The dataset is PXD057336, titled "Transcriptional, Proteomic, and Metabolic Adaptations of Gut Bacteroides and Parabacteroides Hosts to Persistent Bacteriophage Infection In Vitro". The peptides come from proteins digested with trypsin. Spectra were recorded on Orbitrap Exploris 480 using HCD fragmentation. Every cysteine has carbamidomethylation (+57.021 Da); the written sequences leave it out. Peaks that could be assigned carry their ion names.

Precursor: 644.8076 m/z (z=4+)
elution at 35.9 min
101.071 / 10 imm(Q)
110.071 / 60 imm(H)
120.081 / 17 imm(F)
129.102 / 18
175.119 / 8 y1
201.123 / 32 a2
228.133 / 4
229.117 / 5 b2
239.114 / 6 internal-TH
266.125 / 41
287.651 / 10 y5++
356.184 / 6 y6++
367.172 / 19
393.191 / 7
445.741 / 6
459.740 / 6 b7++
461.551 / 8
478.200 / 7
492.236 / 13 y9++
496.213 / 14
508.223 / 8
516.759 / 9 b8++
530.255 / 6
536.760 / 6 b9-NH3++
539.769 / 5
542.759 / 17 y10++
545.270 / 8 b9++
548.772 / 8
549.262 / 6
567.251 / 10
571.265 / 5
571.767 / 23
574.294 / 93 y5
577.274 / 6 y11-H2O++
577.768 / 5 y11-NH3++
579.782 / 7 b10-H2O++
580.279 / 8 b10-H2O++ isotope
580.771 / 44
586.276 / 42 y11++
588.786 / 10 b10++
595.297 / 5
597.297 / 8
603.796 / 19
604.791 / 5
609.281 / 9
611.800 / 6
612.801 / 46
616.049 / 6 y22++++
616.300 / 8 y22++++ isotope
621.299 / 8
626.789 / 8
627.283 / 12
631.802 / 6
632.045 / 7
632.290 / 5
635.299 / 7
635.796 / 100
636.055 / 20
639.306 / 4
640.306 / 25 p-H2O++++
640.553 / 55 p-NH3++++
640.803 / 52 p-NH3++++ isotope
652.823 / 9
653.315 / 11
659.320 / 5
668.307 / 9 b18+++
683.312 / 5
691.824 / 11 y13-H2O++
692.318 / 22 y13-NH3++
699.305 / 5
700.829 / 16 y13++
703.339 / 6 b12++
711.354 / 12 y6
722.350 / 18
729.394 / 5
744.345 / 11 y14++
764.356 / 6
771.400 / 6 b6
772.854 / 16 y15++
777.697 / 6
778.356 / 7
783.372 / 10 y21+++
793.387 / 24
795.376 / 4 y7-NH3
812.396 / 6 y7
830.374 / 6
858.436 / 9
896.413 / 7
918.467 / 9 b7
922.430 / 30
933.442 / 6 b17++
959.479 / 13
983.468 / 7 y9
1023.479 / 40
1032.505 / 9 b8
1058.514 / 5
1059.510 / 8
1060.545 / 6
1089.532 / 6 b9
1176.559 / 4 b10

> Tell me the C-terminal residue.
Arginine, R.

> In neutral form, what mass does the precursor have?
2575.201 Da, obtained as 4 × (m/z − 1.00728).

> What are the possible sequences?
DIKREEFNGSQTSTGNTHPSNTR (almost certain, 99%)
Another precursor seems to contribute: AGHTEATIDM[+15.9949]AR, charge 2, m/z 644.80; its peaks: b3 266.125, b4 367.172, y3 393.191, b5 496.213, b6 567.251, y5 621.299, y6 722.350, y7 793.387, b9 896.413, y8 922.430, y9 1023.479